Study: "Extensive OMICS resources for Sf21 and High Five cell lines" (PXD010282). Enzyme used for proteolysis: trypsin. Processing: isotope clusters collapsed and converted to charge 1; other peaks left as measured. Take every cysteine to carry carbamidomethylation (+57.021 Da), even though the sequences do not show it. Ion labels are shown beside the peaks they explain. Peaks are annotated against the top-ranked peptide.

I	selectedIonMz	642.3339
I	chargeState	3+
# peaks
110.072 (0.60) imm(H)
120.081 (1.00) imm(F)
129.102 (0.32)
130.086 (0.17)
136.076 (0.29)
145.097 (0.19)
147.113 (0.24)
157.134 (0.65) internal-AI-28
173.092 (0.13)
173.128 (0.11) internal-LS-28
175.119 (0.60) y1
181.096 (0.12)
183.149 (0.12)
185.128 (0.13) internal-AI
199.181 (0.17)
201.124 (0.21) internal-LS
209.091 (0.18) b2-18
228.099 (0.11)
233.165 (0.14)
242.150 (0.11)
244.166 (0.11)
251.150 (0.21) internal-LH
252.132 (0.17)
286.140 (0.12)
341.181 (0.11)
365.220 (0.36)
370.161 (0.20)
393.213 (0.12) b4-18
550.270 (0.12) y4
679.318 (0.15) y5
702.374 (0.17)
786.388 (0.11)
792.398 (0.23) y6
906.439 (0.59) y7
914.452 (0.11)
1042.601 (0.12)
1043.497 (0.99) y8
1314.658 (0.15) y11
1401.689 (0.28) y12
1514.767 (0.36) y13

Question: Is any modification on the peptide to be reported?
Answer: No, none to report.

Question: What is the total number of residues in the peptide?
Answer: Residue count: 17.

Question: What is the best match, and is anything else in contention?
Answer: EPAILSSALHNIENNFR, firm, 99%